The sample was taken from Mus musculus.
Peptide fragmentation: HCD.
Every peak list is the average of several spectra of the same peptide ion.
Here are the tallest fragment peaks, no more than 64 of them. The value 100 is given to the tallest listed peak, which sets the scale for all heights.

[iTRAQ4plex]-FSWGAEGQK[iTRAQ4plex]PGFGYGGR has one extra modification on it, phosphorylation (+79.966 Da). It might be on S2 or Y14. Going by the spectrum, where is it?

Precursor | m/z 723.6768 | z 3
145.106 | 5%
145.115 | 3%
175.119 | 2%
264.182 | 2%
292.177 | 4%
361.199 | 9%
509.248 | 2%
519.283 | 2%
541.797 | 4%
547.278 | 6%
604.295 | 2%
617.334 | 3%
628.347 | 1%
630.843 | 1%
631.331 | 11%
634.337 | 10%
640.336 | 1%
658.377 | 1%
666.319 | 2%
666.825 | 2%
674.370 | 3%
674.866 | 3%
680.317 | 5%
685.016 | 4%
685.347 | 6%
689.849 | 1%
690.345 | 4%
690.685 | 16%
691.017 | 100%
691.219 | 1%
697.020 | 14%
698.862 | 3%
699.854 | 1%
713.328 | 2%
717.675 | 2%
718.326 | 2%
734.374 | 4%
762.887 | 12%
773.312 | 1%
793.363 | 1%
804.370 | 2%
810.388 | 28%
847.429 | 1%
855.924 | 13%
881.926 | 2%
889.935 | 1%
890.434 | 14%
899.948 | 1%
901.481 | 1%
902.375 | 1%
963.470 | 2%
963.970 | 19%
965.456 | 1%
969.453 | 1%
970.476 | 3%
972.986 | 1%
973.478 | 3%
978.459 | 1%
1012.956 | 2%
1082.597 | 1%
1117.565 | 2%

Supporting ion data: y11++ at 634.337, y14++ at 762.887 and y15++ at 855.924. Fit: S2, not Y14. It is on S2, making the peptide [iTRAQ4plex]-FS[Phospho]WGAEGQK[iTRAQ4plex]PGFGYGGR.

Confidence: 0.99
Ion assignments: precursor-H3PO4+++ (691.017), y8 (810.388), y16-H3PO4++ (890.434), y15++ (855.924), y14++ (762.887), b9-H3PO4++ (631.331), y11++ (634.337), b2-H3PO4 (361.199), b3-H3PO4 (547.278), b9++ (680.317), whole tag (145.106), b1 (292.177), y12-NH3++ (690.345), y13++ (734.374), y9++ (541.797), y12++ (698.862), y1 (175.119), y5 (509.248), y7 (713.328), a1 (264.182), b4-H3PO4 (604.295), precursor-H2O+++ (717.675), b6-H3PO4 (804.370), y8-NH3 (793.363), y9 (1082.597), b15++ (969.453), y15-NH3++ (847.429), y12-H2O++ (689.849), b5 (773.312)